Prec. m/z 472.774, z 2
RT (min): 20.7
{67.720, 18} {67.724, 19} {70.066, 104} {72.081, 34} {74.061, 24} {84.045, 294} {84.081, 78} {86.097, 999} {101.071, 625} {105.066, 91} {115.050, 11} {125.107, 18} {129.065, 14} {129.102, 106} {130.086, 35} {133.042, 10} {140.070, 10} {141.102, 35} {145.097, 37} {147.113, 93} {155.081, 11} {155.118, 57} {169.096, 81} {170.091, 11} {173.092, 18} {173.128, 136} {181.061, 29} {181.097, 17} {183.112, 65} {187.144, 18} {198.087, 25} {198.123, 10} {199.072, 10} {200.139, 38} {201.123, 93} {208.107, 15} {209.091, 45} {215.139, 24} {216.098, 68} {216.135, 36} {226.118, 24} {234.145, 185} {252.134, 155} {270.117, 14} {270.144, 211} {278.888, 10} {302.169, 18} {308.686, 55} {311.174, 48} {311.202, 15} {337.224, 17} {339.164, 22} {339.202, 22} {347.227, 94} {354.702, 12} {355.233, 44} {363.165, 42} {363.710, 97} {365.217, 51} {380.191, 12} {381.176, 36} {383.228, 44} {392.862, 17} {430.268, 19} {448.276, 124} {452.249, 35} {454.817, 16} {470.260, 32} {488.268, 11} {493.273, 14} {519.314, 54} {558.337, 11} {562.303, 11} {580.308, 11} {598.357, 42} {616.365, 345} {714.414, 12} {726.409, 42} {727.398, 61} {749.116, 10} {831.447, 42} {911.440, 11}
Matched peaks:
ion	m/z
y(1) +K	147.113
y(2) +S	234.145
y(3) +L	347.227
y(4) +T	448.276
y(5) +A	519.314
y(6) +P	616.365
y(6)^2+	308.686
b(2) +LS	201.123
y(1)-H2O	129.102
y(1)-NH3	130.086
y(2)-H2O	216.135
y(4)-H2O	430.268
y(6)-H2O	598.357
y(7)-H2O	726.409
y(7)-NH3	727.398
y(7)-H2O^2+	363.710
b(2)-H2O	183.112
b(3)-H2O	311.174
b(6)-H2O	580.308
a(2)	173.128
internal-PA-CO	141.102
internal-AT-CO	145.097
internal-AT-H2O	155.081
internal-PA	169.096
internal-AT	173.092
internal-TL-CO	187.144
internal-SQ-H2O	198.087
internal-QP-CO	198.123
internal-TL	215.139
internal-SQ	216.098
internal-QP	226.118
internal-PAT-H2O	252.134
internal-PAT	270.144
internal-TLS	302.169
internal-PATL	383.228
internal-PATLS	470.260
Imm-P	70.066
Imm-T	74.061
Imm-Q-NH3	84.045
Imm-K-NH3	84.081
Imm-L/I	86.097
Imm-Q	101.071
Best candidate: LSQPATLSK (prob. 0.99)
Modifications: none; Calculated monoisotopic mass: 943.5338 Da; Backbone bonds with an ion: 7 of 8; Protein match: Vitamin K-dependent protein C (Proc, P31394); Residues: 306-314; Measured neutral mass: 943.533 Da; Residues whose order the peaks leave open: L1-S2

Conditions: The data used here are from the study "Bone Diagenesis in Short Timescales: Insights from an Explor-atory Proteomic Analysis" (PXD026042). The specimen is from Rattus rattus. The sample: material: limb bone; extract: acid-insoluble guanidine hydrochloride extract. Proteolysis: trypsin. The peptides were measured on Q Exactive HF.